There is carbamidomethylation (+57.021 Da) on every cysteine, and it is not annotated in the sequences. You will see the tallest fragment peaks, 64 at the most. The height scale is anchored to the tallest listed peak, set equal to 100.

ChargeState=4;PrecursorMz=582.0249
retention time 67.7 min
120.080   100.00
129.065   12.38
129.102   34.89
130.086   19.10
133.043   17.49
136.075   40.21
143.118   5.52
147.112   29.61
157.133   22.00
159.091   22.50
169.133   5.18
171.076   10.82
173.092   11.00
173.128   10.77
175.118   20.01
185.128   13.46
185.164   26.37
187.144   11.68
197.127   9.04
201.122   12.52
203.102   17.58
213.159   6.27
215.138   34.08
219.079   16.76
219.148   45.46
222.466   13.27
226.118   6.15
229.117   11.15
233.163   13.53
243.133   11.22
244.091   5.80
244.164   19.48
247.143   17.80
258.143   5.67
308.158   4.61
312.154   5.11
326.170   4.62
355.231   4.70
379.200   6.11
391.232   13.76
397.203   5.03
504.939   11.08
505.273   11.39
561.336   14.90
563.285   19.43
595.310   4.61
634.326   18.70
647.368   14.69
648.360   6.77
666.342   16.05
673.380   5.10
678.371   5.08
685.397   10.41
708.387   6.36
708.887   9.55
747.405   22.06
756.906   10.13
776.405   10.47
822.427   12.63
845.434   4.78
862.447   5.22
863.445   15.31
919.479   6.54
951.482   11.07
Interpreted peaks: 120.080: F immonium | 219.148: a(2) | 129.102: y(1)-H2O | 147.112: y(1) | 130.086: y(1)-NH3 | 247.143: b(2) | 133.043: C(cam) immonium | 863.445: y(8) | 647.368: y(6) | 776.405: y(7) | 258.143: y(2)-NH3 | 845.434: y(8)-H2O
Leading candidate: FVFTPHMEAECLSESTALQK - high, 90%
PTMs: only the fixed ones; Monoisotopic mass: 2324.0817 Da; Intensity explained: 33%; Protein match: Fatty acid synthase (Fasn, P19096); Residues the ladder does not order: F1-V2, F3-L12, S15-Q19

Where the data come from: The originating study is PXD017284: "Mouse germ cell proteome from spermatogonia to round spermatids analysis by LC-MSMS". Origin (species): Mus musculus. Sample conditions: material: male germ cells; fraction: fraction 2. Proteolysis: trypsin. Spectra were recorded on Q Exactive HF using HCD fragmentation.